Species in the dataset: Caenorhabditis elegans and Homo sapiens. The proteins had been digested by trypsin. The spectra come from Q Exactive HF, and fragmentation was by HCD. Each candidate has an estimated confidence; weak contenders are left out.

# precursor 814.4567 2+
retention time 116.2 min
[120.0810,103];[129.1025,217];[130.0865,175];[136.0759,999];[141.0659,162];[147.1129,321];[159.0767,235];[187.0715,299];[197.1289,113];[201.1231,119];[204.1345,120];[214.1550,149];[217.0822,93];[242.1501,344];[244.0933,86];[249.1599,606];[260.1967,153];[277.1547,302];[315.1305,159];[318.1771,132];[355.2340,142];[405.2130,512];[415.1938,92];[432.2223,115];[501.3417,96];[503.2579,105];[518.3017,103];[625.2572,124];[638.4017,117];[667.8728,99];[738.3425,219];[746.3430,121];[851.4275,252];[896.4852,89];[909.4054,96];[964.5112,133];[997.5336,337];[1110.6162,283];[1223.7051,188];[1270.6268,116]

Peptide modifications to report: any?
No modification to report.

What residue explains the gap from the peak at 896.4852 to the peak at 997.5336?
The spacing of 101.0484 matches threonine (T), whose residue mass is 101.0477.

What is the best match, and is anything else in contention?
YLQLLTEEHQIIK
Chance of being right: 99%

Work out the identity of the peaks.
Y immonium (136.0759); a2 (249.1599); b3 (405.2130); int. LQ (242.1501); y8 (997.5336); y1 (147.1129); b2 (277.1547); y9 (1110.6162); y1-H2O (129.1025); y10 (1223.7051); y1-NH3 (130.0865); y2 (260.1967); int. LQ-CO (214.1550); int. LQL (355.2340); y5 (638.4017); b4 (518.3017); y11-NH3^2+ (667.8728); y4 (501.3417); y7 (896.4852)

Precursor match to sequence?
Theoretical m/z 814.4563; mass error +0.5 ppm.

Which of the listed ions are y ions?
y1, y2, y4, y5, y7, y8, y9 and y10.

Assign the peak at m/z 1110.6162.
m/z 1110.6162 is labelled y9, which refers to the last 9 residues (LTEEHQIIK), charge 1+.

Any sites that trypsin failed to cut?
Count: 0.